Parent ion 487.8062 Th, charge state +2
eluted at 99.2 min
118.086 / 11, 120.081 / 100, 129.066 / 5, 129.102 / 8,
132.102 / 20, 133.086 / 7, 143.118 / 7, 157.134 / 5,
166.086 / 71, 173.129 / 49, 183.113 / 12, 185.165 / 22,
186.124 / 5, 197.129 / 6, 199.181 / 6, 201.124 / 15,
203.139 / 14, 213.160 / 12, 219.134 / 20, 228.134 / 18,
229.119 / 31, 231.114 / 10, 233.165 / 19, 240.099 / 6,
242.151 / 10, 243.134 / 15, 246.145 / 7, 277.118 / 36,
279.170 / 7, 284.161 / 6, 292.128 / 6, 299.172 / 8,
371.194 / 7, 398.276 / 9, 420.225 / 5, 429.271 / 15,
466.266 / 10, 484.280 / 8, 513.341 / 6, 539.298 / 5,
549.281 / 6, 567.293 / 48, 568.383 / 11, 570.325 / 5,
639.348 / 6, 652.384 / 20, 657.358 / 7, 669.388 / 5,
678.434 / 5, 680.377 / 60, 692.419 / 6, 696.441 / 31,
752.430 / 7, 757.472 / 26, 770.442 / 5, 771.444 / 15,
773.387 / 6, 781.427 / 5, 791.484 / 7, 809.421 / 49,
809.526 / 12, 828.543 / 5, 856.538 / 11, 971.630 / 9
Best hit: GKVIGLQIF, 0.99
Molecular formula: C47H79N11O11
Intensity explained: 26%
Source protein: Cell division cycle-associated protein 2 (CDCA2, Q69YH5)
Organism: Homo sapiens
Neutral mass: 973.598 Da
Residues whose order the peaks leave open: G1-K2, V3-I4, G5-L6
Peaks accounted for: 120.081 = imm F, 166.086 = y1, 186.124 = b2, 279.170 = y2, 299.172 = internal GLQ, 398.276 = b4, 568.383 = b6, 678.434 = b7-H2O, 696.441 = b7, 809.526 = b8

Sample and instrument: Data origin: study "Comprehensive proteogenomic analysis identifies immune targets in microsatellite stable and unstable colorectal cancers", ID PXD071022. Sampled organism(s): Homo sapiens. Recorded for this sample: material: primary tumor tissue (colon); clinical group: colorectal adenocarcinoma; extract: HLA class I peptides (W6/32 immunoprecipitation). The peptides were measured without protease digestion. Which instrument? Orbitrap Ascend.